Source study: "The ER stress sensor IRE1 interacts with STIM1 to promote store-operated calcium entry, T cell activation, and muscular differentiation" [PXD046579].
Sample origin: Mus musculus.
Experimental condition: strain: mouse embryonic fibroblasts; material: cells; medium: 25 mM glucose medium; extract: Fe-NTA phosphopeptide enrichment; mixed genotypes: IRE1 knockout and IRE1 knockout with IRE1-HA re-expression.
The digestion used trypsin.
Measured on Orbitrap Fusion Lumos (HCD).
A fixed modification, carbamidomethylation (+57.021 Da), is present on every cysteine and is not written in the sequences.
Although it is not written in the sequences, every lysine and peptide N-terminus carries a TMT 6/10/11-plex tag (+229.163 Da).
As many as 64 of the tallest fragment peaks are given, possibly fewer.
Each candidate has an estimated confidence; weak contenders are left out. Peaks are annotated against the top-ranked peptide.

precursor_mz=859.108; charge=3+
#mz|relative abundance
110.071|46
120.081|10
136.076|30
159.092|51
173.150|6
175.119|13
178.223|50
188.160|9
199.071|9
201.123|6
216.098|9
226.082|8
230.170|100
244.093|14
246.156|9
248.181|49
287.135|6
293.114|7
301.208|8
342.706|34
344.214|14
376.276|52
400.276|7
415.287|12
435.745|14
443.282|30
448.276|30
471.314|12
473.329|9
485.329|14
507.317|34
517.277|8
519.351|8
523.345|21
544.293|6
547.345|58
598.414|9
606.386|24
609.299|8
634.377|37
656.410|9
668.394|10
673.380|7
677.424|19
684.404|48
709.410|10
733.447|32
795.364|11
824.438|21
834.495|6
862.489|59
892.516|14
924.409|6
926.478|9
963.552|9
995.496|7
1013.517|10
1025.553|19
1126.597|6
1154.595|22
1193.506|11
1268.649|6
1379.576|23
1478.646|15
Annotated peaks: 376.28 y1 | 507.32 y2 | 606.39 y3 | 677.42 y4 | 892.52 y6 | 963.55 y7 | 400.28 b2 | 471.31 b3 | 634.38 b4 | 733.45 b5 | 862.49 b6 | 1025.55 b7 | 1154.60 b8 | 1268.65 b9 | 834.50 a6 | 1126.60 a8 | 287.14 internal SQA | 136.08 immonium Y | 230.17 cleaved tag
Assignment: GLAYVEYENESQASQAVMK, very strong
PTMs: only the fixed ones | Explained intensity: 39% | Bond coverage: 14 of 18 | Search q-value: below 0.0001 | Species: Mus musculus | Precursor neutral mass: 2574.302 Da | Stretches of unproven order: G1-L2, E10-Q12, S14-Q15
Probably mixed in: AFVHWYVGEGM(ox)EEGEFSEAR (3+, m/z 859.06): 175.12 y1 | 246.16 y2 | 448.28 b2 | 547.35 b3 | 609.30 y5 | 684.40 b4 | 795.36 y7 | 924.41 y8